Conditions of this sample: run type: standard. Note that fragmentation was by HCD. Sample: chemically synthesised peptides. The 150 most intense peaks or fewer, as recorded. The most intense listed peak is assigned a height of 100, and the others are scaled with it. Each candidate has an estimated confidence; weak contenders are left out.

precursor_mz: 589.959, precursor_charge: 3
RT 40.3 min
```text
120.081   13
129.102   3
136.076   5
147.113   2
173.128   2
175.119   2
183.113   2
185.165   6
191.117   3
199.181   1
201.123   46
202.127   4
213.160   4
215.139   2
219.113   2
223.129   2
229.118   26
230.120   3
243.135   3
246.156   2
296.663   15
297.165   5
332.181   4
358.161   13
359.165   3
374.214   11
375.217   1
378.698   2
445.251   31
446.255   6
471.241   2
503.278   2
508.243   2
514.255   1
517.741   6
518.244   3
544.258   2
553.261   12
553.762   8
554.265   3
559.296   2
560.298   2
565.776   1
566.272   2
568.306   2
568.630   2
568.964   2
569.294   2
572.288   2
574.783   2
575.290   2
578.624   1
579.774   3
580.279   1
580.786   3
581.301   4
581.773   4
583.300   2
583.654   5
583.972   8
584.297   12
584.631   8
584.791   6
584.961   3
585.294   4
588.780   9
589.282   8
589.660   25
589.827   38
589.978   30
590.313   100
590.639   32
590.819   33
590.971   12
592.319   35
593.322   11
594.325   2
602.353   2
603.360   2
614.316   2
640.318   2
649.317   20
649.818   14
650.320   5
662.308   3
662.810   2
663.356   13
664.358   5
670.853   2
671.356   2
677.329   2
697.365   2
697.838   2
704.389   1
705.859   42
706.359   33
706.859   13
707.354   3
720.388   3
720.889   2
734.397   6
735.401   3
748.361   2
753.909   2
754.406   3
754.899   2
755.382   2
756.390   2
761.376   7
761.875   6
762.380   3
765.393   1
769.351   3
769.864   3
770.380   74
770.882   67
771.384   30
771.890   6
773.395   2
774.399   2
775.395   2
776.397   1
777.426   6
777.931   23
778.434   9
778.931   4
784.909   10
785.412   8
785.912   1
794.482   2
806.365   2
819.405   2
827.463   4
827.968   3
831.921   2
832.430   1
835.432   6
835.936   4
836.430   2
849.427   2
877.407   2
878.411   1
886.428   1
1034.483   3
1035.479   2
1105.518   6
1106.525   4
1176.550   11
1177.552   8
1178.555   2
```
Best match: DLELERYDAAFAQAR
Estimated confidence: 99%
Other candidates: none
Molecular formula: C77H118N22O26 | Precursor neutral mass: 1766.855 Da
Peak labels: 770.380 = y13++, 770.882 = y13++ iso1, 201.123 = a2+, 705.859 = y12++, 592.319 = y5+, 706.359 = y12++ iso1, 445.251 = y4+, 771.384 = y13++ iso2, 229.118 = b2+, 649.317 = y11++, 296.663 = y5++, 649.818 = y11++ iso1, 706.859 = y12++ iso2, 120.081 = F immonium, 358.161 = b3+, 663.356 = y6+, 553.261 = b9++, 1176.550 = b10+, 374.214 = y3+, 593.322 = y5+ iso1, 553.762 = b9++ iso1, 1177.552 = b10+ iso1, 761.376 = y13-H2O++, 761.875 = y13-H2O++ iso1, 517.741 = b8++, 1105.518 = b9+, 446.255 = y4+ iso1, 584.791 = y10++, 734.397 = y7+, 771.890 = y13++ iso3, 650.320 = y11++ iso2, 136.076 = Y immonium, 664.358 = y6+ iso1, 297.165 = y5++ iso1, 1106.525 = b9+ iso1, 585.294 = y10++ iso1, 332.181 = y6++, 202.127 = a2+ iso1, 1034.483 = b8+, 662.308 = b11++, 518.244 = b8++ iso1, 735.401 = y7+ iso1, 554.265 = b9++ iso2, 359.165 = b3+ iso1, 230.120 = b2+ iso1, 191.117 = internal-AF-CO, 579.774 = b10-H2O++, 243.135 = internal-LE, 762.380 = y13-H2O++ iso2, 575.290 = y5-NH3+, 219.113 = internal-AF, 175.119 = y1+, 471.241 = b4+, 849.427 = y8+, 662.810 = b11++ iso1, 215.139 = internal-LE-CO, 756.390 = b6+, 1178.555 = b10+ iso2, 223.129 = y4++, 544.258 = b9-H2O++, 246.156 = y2+, 697.838 = b12++, 640.318 = y11-H2O++, 594.325 = y5+ iso2, 1035.479 = b8+ iso1, 378.698 = b6++, 375.217 = y3+ iso1, 580.279 = b10-H2O++ iso1